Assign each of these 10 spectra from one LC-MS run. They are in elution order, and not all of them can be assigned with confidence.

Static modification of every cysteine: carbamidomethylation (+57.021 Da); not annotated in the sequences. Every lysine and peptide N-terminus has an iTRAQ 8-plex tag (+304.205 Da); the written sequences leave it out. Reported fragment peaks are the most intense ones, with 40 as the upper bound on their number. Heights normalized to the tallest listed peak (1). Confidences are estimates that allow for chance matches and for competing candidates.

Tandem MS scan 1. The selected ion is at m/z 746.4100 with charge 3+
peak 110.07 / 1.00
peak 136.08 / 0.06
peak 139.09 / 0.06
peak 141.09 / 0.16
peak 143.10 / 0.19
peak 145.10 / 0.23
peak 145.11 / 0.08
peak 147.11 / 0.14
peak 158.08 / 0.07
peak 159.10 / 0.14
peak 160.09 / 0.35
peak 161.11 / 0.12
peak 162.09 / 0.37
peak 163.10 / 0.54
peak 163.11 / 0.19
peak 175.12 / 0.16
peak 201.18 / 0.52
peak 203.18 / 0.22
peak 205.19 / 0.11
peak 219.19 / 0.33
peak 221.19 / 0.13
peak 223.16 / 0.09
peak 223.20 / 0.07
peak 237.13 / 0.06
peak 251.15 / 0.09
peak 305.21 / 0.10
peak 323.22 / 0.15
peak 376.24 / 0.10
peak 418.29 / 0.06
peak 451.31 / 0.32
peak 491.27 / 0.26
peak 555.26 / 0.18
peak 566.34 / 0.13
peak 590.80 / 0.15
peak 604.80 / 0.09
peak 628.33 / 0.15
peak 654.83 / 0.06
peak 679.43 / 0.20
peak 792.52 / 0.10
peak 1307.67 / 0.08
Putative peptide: EIM[+31.9898]EILNEHLLDK
Match confidence: 40%
Precursor neutral mass: 2236.208 Da
Ions assigned: 110.07 [imm H], 451.31 [y1], 566.34 [y2], 679.43 [y3], 792.52 [y4]

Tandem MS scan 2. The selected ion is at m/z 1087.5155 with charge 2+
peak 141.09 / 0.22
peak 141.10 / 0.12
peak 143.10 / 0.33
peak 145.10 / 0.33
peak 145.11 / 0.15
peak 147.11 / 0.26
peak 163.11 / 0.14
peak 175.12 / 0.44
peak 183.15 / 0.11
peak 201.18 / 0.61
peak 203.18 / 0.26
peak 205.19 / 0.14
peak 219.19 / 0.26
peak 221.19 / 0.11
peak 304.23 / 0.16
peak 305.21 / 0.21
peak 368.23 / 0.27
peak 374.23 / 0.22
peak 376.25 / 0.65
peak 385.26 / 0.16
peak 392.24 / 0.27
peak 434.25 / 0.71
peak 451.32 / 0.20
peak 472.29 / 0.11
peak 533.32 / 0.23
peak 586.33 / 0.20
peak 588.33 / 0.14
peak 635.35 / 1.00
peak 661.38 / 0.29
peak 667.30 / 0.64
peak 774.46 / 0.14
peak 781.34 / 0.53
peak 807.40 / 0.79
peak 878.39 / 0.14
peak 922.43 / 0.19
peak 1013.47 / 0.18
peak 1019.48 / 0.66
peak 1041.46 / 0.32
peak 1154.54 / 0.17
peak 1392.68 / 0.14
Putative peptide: SCDNPYIPN[+0.9840]GDYSPLR at M+1
Match confidence: 90%
Share of listed intensity explained: 49%
Protein: Complement factor H (CFH, P08603)
Precursor neutral mass: 2173.016 Da (M+1 peak)
Stretches of unproven order: C2-D3, G10-D11, P14-L15
Ions assigned: 175.12 [y1], 368.23 [y3-NH3], 385.26 [y3], 392.24 [b1], 472.29 [y4], 635.35 [y5], 667.30 [b3], 781.34 [b4], 807.40 [y7], 878.39 [b5], 922.43 [y8], 1013.47 [a6], 1019.48 [y9], 1041.46 [b6], 1154.54 [b7], 1392.68 [y12]

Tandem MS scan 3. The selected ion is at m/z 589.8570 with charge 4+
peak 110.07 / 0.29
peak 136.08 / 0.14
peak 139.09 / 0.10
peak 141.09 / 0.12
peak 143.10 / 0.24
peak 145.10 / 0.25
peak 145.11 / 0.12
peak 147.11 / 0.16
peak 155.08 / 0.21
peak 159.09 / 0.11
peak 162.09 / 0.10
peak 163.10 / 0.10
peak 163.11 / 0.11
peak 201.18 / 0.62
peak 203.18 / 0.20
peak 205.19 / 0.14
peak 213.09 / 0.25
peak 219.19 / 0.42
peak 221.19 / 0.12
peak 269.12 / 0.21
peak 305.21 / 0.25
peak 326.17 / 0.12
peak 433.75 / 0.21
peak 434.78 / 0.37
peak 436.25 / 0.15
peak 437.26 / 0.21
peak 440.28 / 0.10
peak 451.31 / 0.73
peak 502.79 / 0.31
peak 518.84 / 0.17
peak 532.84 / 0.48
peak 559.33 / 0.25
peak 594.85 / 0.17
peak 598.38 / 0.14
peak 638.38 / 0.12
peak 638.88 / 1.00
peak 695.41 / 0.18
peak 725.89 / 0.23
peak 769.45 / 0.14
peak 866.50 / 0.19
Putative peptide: MKPVPDLVPGNFK at M+2
Match confidence: 99%
Share of listed intensity explained: 44%
Protein: Fibrinogen alpha chain (FGA, P02671)
Precursor neutral mass: 2355.399 Da (M+2 peak)
Stretches of unproven order: P3-V4, P5-D6, G10-N11
Ions assigned: 269.12 [PGN internal], 305.21 [cleaved tag], 326.17 [PDL internal], 433.75 [y5^2], 434.78 [b2^2], 436.25 [b1], 451.31 [y1], 532.84 [b4^2], 598.38 [y2], 638.88 [b6^2], 695.41 [b7^2], 769.45 [y4], 866.50 [y5]

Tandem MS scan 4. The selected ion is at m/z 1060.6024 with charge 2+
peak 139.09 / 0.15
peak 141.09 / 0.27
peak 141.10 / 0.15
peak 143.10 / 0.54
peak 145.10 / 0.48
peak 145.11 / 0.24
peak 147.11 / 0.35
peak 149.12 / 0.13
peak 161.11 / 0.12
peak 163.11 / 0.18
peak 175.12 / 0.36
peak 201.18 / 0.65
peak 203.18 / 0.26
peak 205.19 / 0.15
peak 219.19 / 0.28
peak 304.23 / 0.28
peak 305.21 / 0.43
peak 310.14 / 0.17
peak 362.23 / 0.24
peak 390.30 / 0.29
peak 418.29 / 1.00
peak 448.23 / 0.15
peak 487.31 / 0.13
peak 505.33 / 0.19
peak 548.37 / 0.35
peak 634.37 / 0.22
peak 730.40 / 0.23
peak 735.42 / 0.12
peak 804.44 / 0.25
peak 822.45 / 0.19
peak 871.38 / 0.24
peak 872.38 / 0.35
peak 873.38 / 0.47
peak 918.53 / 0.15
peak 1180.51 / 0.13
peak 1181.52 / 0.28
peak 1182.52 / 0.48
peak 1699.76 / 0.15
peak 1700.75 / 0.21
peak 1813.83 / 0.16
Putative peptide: GPGVDLPSVNLSMPK at M+1
Match confidence: 40%
Other candidates: QVPRLFEEVLGVICR at M+1 (confidence 20%)
More than one sequence is compatible with the scan.
Precursor neutral mass: 2119.190 Da (M+1 peak)
Ions assigned for the leading candidate: 362.23 [b1], 548.37 [y2], 730.40 [b5], 822.45 [y13-NH3^2]

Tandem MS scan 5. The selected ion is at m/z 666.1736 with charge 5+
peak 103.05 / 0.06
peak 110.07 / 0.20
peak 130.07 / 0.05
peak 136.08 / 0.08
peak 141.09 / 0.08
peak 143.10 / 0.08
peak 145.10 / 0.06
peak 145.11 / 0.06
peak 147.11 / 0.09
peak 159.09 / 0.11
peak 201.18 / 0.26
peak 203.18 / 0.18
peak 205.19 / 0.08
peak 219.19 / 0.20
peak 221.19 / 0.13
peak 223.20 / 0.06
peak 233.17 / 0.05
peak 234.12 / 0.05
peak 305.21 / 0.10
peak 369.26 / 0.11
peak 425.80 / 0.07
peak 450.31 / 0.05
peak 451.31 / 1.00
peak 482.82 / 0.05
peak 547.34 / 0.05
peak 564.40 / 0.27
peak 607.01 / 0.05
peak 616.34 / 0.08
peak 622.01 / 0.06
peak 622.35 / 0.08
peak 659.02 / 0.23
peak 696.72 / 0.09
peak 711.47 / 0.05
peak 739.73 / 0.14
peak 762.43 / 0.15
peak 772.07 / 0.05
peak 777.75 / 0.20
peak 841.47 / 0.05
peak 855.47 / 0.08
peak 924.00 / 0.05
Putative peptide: KINESTQNWHQLENIGNFIK at M+1
Match confidence: 90%
Share of listed intensity explained: 62%
Protein: Calponin-1 (CNN1, P51911)
Precursor neutral mass: 3325.832 Da (M+1 peak)
Stretches of unproven order: S5-N8, I15-N17
Ions assigned: 110.07 [imm H], 159.09 [imm W], 305.21 [cleaved tag], 369.26 [b1^2], 425.80 [b2^2], 451.31 [y1], 482.82 [b3^2], 547.34 [b4^2], 564.40 [y2], 616.34 [b10^3], 659.02 [b11^3], 696.72 [b12^3], 711.47 [y3], 739.73 [b13^3], 762.43 [b8^2], 777.75 [b14^3], 855.47 [b9^2], 924.00 [b10^2]

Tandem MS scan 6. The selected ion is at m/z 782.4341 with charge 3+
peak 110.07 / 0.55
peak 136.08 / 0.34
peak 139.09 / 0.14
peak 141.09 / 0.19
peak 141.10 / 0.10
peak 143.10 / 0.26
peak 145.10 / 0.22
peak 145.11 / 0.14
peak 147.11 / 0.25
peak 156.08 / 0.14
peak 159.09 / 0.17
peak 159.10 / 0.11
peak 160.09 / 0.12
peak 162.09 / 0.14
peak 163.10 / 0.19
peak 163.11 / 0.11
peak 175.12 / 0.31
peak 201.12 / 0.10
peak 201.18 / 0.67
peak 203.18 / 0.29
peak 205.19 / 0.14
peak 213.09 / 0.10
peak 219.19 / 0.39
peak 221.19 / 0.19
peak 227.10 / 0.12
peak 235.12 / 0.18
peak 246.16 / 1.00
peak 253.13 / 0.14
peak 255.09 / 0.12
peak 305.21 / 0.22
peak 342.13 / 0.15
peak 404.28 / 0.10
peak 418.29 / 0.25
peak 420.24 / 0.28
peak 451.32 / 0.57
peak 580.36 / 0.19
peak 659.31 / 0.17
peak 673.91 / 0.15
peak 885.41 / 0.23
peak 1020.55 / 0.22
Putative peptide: FTSLRPLLGGIPESGGPDAR at M+1
Match confidence: 80%
Precursor neutral mass: 2344.280 Da (M+1 peak)
Ions assigned: 175.12 [y1], 246.16 [y2], 659.31 [y7], 673.91 [b10^2], 885.41 [y9]

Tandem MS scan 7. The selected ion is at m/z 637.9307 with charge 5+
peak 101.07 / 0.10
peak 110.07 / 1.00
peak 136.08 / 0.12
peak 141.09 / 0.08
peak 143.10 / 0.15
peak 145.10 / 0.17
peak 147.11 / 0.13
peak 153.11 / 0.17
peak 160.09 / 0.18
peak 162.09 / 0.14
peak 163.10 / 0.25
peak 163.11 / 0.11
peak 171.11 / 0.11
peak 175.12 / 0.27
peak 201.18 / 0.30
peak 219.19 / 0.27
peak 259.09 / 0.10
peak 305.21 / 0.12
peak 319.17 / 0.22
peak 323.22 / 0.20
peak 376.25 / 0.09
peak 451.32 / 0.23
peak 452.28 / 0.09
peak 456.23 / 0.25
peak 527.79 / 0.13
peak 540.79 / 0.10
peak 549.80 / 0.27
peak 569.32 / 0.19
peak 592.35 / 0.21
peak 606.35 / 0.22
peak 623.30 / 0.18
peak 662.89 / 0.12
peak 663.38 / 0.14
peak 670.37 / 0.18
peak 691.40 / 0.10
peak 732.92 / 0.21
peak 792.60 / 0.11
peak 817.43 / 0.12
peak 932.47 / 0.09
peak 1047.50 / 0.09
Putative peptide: FLTHTHGLLGTLNNDPTDDFTLHSGR at M+2
Match confidence: 95%
Share of listed intensity explained: 55%
Protein: Sushi domain-containing protein 2 (SUSD2, Q9UGT4)
Precursor neutral mass: 3184.617 Da (M+2 peak)
Stretches of unproven order: L2-G7, T11-D15, P16-T17, S24-G25
Ions assigned: 110.07 [imm H], 160.09 [y3^2], 171.11 [GL internal], 175.12 [y1], 319.17 [y3], 452.28 [b1], 456.23 [y4], 540.79 [b7-H2O^2], 549.80 [b7^2], 569.32 [y5], 606.35 [b8^2], 623.30 [y11^2], 662.89 [b9^2], 670.37 [y6], 691.40 [b10^2], 732.92 [b11-H2O^2], 817.43 [y7], 932.47 [y8], 1047.50 [y9]

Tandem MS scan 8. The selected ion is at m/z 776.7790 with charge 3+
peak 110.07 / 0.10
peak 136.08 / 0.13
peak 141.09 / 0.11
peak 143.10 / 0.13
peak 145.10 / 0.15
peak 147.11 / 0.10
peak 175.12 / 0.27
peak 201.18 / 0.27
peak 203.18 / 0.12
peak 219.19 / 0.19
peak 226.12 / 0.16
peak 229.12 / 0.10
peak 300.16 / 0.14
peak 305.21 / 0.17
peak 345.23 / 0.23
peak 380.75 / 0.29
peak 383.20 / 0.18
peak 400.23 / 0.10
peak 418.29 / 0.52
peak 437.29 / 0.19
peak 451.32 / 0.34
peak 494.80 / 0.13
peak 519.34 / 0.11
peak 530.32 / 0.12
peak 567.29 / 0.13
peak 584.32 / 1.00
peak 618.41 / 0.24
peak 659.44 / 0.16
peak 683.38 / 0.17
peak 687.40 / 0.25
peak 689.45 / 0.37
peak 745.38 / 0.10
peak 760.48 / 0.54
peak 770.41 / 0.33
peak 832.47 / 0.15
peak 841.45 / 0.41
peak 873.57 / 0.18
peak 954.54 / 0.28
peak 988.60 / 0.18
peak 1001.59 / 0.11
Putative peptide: ITVAALDASNLLASVPSPQR at M+1
Match confidence: 99%
Share of listed intensity explained: 60%
Protein: Chondroitin sulfate proteoglycan 4 (CSPG4, Q6UVK1)
Precursor neutral mass: 2327.315 Da (M+1 peak)
Stretches of unproven order: A8-L11, P16-S17, P18-Q19
Ions assigned: 175.12 [y1], 226.12 [PQ internal], 229.12 [LD internal], 300.16 [ALD internal], 383.20 [y3-NH3], 400.23 [y3], 418.29 [b1], 519.34 [b2], 567.29 [y5-NH3], 584.32 [y5], 618.41 [b3], 683.38 [y6], 689.45 [b4], 760.48 [b5], 770.41 [y7], 841.45 [y8], 873.57 [b6], 954.54 [y9], 988.60 [b7]

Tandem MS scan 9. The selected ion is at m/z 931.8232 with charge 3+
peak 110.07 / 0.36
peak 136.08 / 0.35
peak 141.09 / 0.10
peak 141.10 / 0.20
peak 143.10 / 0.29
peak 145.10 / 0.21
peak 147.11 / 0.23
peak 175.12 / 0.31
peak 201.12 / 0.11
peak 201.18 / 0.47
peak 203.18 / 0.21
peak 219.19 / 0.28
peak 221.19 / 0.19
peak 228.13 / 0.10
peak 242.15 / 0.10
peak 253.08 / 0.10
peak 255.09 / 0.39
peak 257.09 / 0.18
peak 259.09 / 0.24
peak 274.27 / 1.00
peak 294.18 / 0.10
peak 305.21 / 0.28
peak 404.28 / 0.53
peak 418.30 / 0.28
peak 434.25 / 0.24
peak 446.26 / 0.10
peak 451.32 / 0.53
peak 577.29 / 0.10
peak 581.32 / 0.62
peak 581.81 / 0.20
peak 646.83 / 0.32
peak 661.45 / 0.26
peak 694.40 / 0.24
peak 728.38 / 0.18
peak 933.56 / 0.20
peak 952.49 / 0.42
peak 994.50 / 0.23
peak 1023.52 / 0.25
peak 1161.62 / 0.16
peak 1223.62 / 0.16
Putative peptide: EFLGENISNFLSLAGNTYQLTR at M+2
Match confidence: 90%
Share of listed intensity explained: 30%
Protein: Apolipoprotein L1 (APOL1, O14791)
Precursor neutral mass: 2792.448 Da (M+2 peak)
Stretches of unproven order: G4-N6, I7-L11, S12-L13, G15-T21
Ions assigned: 136.08 [imm Y], 175.12 [y1], 242.15 [LAG internal], 305.21 [cleaved tag], 434.25 [b1], 581.32 [b2], 694.40 [b3], 952.49 [y8], 994.50 [b6], 1023.52 [y9], 1223.62 [y11]

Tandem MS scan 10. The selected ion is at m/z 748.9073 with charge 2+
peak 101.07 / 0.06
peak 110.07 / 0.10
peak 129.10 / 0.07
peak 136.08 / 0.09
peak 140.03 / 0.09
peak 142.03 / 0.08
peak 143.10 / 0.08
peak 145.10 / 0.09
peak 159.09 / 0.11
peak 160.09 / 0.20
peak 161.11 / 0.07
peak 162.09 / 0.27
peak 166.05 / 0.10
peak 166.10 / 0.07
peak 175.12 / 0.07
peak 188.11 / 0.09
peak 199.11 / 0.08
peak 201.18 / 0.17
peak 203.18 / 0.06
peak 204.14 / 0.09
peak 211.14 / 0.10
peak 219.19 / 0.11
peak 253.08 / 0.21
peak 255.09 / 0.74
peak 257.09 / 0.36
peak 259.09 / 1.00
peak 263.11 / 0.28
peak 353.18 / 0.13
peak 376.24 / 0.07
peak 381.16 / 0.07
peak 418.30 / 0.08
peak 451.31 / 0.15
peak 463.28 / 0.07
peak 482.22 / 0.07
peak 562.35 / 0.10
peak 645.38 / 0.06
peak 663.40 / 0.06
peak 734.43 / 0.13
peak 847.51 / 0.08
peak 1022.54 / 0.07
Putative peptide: TGLSAEVTGTTR
Match confidence: 30%
Other candidates: AFADALEVIPM[+15.9949] (confidence 20%)
More than one sequence is compatible with the scan.
Precursor neutral mass: 1495.800 Da
Ions assigned for the leading candidate: 175.12 [y1], 463.28 [b2], 645.38 [b4-H2O], 663.40 [b4], 734.43 [b5]

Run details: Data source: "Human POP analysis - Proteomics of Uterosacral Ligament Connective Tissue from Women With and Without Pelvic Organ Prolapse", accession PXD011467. The sample was obtained from Homo sapiens. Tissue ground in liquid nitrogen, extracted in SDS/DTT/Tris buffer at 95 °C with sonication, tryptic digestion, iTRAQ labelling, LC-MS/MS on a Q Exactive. Sample conditions: material: uterosacral ligament connective tissue. Digest: trypsin. The measurements were made on Q Exactive.